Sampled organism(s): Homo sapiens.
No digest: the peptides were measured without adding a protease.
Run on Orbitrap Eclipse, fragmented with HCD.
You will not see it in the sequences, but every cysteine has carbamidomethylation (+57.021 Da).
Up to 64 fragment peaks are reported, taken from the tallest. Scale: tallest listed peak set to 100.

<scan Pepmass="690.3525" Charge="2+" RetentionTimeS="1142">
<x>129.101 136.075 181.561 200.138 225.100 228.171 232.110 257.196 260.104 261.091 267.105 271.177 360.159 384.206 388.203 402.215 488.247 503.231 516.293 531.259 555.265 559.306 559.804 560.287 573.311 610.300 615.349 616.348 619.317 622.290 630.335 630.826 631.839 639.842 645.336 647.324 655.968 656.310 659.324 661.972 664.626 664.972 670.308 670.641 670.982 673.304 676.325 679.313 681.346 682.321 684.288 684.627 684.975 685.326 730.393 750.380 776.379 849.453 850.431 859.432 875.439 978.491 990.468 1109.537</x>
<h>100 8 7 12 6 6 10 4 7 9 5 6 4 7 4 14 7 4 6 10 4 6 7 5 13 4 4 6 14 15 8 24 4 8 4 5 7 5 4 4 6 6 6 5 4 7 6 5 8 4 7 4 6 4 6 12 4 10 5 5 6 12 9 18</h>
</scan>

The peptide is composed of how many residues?
12 residues long.

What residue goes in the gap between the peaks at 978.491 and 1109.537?
The gap is 131.046, which matches methionine (M), residue mass 131.040.

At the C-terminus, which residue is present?
T (threonine).

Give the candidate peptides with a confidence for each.
AAKMEVKKCVDT (confidence 0.99)

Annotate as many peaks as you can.
271.177 is b3+, 360.159 is internal MEV, 384.206 is b4-H2O+, 388.203 is internal KCV, 402.215 is b4+, 503.231 is internal KCVD, 516.293 is internal VKKC, 531.259 is b5+, 555.265 is y9++, 573.311 is b10++, 619.317 is y10++, 622.290 is y5+, 630.335 is b6+, 630.826 is b11++, 681.346 is p-H2O++, 750.380 is y6+, 849.453 is y7+, 978.491 is y8+, 1109.537 is y9+

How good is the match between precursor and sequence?
The theoretical m/z is 690.3547, which gives an error of -3.2 ppm.

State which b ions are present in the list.
b3, b4, b5, b6, b10 and b11.